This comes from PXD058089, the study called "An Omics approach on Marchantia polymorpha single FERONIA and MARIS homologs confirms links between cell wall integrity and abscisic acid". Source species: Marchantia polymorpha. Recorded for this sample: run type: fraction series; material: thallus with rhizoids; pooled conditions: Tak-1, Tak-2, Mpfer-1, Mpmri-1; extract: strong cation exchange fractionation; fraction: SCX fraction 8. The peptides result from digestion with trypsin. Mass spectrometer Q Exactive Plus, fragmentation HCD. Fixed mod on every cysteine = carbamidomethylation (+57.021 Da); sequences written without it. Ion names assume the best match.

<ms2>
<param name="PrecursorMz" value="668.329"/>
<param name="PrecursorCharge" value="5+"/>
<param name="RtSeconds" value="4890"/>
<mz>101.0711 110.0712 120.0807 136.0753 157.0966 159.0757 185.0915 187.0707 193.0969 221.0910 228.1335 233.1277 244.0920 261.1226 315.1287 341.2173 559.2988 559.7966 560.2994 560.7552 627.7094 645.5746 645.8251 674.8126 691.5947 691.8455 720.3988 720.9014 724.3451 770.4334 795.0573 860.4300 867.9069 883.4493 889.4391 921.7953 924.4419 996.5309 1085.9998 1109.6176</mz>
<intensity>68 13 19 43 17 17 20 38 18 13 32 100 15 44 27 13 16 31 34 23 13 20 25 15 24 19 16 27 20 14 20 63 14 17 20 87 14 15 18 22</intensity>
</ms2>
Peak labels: 921.7953 is y26^3, 101.0711 is imm Q, 860.4300 is y24^3, 136.0753 is imm Y, 187.0707 is b2, 315.1287 is b3, 560.7552 is y10^2, 889.4391 is y25^3, 795.0573 is y22^3, 724.3451 is y13^2, 1085.9998 is y20^2, 159.0757 is a2, 674.8126 is y12^2, 924.4419 is y17^2, 867.9069 is y16^2, 110.0712 is imm H
Call: ADQPYPSPVVLGHEITGEVVEHGPHTDEATR
Assignment confidence: high, 90%
Next best: none
Chemical formula: C145H221N41O50 | Share of listed intensity explained: 46% | Bonds covered: 12 of 30 | Protein's organism: Marchantia polymorpha | Neutral mass: 3336.609 Da